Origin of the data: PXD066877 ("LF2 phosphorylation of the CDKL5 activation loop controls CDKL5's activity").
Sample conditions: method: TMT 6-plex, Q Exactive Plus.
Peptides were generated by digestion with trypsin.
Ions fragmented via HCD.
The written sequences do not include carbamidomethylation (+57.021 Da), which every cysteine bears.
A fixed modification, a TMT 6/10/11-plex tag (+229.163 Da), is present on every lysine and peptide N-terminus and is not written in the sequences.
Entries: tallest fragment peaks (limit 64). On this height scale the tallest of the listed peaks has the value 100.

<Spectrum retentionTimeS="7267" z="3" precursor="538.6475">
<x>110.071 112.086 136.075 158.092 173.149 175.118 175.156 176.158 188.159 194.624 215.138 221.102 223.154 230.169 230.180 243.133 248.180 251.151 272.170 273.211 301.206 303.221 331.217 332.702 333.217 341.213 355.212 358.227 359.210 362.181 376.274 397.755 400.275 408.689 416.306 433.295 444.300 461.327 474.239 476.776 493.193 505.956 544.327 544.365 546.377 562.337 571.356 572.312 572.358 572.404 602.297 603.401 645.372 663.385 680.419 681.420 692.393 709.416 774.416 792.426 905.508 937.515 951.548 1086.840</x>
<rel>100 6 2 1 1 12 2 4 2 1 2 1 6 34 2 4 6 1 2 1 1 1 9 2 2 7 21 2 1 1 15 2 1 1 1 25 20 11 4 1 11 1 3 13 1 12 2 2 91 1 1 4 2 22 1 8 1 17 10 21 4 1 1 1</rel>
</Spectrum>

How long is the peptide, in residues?
10 residues long.

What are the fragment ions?
376.274 y1+ +K, 433.295 y2+ +G, 562.337 y3+ +E, 663.385 y4+ +T, 792.426 y5+ +E, 905.508 y6+ +I, 331.217 b1+ +T, 444.300 b2+ +L, 572.358 b3+ +Q, 709.416 b4+ +H, 355.212 b4++, 951.548 b6+ +IE, 544.327 y3-H2O+, 645.372 y4-H2O+, 774.416 y5-H2O+, 692.393 b4-NH3+, 303.221 a1+, 416.306 a2+, 544.365 a3+, 681.420 a4+, 215.138 int. IE-CO, 223.154 int. HI-CO, 243.133 int. IE, 251.151 int. HI, 110.071 immonium H, 230.169 intact tag

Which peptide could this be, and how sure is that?
TLQHIETEGK
Certainty: 0.99
Close rivals: none

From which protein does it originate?
Elongation factor 3 (CHLRE_04g222700v5, A8ISZ1), residues 328 to 337.

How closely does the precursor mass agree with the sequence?
The computed m/z is 538.6469; the error is therefore +1.0 ppm.

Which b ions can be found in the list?
b1, b2, b3, b4 and b6.

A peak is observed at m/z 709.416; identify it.
The m/z 709.416 peak is b4+, meaning the first 4 residues (TLQH), charge 1+.